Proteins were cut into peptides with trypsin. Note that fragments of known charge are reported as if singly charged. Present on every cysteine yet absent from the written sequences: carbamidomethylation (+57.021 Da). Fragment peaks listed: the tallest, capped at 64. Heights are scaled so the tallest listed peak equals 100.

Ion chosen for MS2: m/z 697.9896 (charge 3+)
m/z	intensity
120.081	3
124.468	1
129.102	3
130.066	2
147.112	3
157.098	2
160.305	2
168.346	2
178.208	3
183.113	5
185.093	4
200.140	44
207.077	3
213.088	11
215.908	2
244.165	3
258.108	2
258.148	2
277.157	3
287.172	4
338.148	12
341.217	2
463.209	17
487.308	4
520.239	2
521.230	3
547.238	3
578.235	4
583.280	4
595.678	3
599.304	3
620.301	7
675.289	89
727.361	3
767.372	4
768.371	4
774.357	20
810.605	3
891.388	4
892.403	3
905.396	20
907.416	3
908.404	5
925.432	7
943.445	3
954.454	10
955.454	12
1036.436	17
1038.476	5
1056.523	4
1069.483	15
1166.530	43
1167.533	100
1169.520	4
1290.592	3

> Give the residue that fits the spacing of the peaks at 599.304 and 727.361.
The gap comes to 128.057. The residue that fits is glutamine (Q), residue mass 128.059.

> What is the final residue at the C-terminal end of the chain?
R = arginine.

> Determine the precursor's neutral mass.
2090.947 Da [(m/z − 1.00728) × 3].

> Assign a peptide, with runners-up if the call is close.
QEEVLQESLMMVPDCQR
P(correct): 0.99

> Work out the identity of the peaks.
258.108 -> b_2+ | 338.148 -> y_5++ | 341.217 -> internal-VLQ | 463.209 -> y_3+ | 578.235 -> y_4+ | 599.304 -> b_5+ | 675.289 -> y_5+ | 727.361 -> b_6+ | 774.357 -> y_6+ | 905.396 -> y_7+ | 925.432 -> b_8-H2O+ | 943.445 -> b_8+ | 1036.436 -> y_8+ | 1056.523 -> b_9+

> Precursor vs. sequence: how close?
Taking 697.9884 as the calculated m/z, the error equals +1.7 ppm.

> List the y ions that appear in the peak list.
y3, y4, y5, y6, y7 and y8.

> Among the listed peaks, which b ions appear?
b2, b5, b6, b8 and b9.